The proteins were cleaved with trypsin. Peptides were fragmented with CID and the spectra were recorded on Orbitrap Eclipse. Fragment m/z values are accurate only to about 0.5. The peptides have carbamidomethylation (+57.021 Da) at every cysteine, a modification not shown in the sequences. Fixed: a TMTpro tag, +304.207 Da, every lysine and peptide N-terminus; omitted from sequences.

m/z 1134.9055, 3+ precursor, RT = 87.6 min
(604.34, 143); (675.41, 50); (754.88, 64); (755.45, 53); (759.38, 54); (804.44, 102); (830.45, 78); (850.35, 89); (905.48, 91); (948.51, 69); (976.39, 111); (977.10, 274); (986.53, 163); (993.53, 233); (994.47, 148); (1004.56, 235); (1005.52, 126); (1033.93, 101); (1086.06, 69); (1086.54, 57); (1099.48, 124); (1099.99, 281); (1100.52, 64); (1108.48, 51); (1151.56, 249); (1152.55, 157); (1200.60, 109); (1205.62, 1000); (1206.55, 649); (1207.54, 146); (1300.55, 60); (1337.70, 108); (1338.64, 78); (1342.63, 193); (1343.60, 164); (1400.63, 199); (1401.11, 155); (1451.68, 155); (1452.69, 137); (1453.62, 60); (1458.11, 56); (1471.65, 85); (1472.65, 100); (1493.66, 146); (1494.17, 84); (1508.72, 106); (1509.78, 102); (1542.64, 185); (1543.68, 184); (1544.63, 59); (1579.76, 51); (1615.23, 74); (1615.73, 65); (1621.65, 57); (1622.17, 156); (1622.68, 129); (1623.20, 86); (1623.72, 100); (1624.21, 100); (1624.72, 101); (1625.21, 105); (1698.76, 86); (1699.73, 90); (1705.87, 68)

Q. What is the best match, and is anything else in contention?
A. IADAETVFWNGPVGVAEHPDYANGTAAVAR [99%]

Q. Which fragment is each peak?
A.
759.38 y8+
830.45 y9+ +A
993.53 y10+ +Y
1108.48 y11+ +D
1205.62 y12+ +P
1342.63 y13+ +H
1471.65 y14+ +E
1542.64 y15+ +A
1698.76 y17+ +GV
850.35 y17++
1033.93 y21++
1400.63 y27++
1493.66 y29++ +AD
604.34 b3+ +IAD
675.41 b4+ +A
804.44 b5+ +E
905.48 b6+ +T
1004.56 b7+ +V
1151.56 b8+ +F
1337.70 b9+ +W
1451.68 b10+ +N
1508.72 b11+ +G
754.88 b11++
1099.99 b18++
1494.17 b26++
1579.76 b28++ +AV
986.53 b7-H2O+
976.39 y20++ or y10-NH3+
994.47 y10+ isotope
1005.52 b7+ isotope
1152.55 b8+ isotope
1206.55 y12+ isotope
1338.64 b9+ isotope
1343.60 y13+ isotope
1452.69 b10+ isotope
1509.78 b11+ isotope
1543.68 y15+ isotope
1699.73 y17+ isotope

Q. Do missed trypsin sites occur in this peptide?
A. No.

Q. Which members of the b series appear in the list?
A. b3, b4, b5, b6, b7, b8, b9, b10, b11, b18, b26 and b28.

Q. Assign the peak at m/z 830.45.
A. m/z: 830.45 | Ion: y9+ | Description: the last 9 residues (ANGTAAVAR), charge 1+